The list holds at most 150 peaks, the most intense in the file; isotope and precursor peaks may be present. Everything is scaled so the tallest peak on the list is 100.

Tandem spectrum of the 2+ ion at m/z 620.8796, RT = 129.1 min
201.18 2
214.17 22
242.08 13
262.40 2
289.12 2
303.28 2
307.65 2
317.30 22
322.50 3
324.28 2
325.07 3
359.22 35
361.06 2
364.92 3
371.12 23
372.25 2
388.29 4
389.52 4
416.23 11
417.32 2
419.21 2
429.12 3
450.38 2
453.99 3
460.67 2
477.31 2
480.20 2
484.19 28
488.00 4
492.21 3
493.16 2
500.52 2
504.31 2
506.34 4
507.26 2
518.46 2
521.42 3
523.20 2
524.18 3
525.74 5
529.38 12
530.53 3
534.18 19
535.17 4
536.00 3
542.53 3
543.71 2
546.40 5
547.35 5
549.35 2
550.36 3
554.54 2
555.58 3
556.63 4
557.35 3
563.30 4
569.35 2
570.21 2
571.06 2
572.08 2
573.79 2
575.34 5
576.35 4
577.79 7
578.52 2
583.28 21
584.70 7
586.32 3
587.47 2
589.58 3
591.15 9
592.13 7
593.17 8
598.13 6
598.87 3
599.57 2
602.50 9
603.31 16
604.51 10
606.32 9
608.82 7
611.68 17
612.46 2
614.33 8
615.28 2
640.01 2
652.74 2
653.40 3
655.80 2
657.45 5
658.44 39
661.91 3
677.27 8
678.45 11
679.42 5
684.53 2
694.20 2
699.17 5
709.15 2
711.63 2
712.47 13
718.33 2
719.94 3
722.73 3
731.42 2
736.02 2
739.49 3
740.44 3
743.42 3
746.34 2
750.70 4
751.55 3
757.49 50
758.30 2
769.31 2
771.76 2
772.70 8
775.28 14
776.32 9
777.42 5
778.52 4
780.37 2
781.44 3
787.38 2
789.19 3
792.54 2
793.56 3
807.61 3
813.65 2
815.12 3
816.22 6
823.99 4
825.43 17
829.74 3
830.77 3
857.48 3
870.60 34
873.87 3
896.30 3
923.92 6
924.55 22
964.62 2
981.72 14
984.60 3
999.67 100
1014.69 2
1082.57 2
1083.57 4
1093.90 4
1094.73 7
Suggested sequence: (cam)-ALELVELVGLK
Confidence: 0.90
Modifications: carbamidomethylation on the N-terminus
Monoisotopic mass: 1239.7438 Da
Error: +0.7 ppm
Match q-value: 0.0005
Protein: Methionine import ATP-binding protein MetN 2 (metN2, Q99VG8)
Measured neutral mass: 1239.745 Da
Order taken from the database: A1-L2, L10-K11
Labelled peaks: a2 (214.17) | b2 (242.08) | y3 (317.30) | b3 (371.12) | b3 isotope (372.25) | y4 (416.23) | y4 isotope (417.32) | b4 (484.19) | y5 (529.38) | y5 isotope (530.53) | b5 (583.28) | prec-H2O 2+ (611.68) | y6 (658.44) | b6 (712.47) | y7-H2O (739.49) | y7 (757.49) | y7 isotope (758.30) | b7 (825.43) | y8 (870.60) | b8 (924.55) | b9 (981.72) | y9 (999.67)

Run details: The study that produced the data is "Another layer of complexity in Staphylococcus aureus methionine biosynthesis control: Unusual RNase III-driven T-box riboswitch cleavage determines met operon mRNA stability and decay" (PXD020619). The sample was taken from Staphylococcus aureus subsp. aureus str. Newman. Sample conditions: strain: Newman; material: cells; medium: chemically defined medium without methionine; treatment: methionine addition after methionine deprivation; dose: 10 mM methionine; time: 60 min after methionine addition; method: Orbitrap Elite, label-free. Proteins were proteolysed with trypsin. Precursors were fragmented using CID. Fragments were measured at unit resolution, so match them within 0.5 m/z.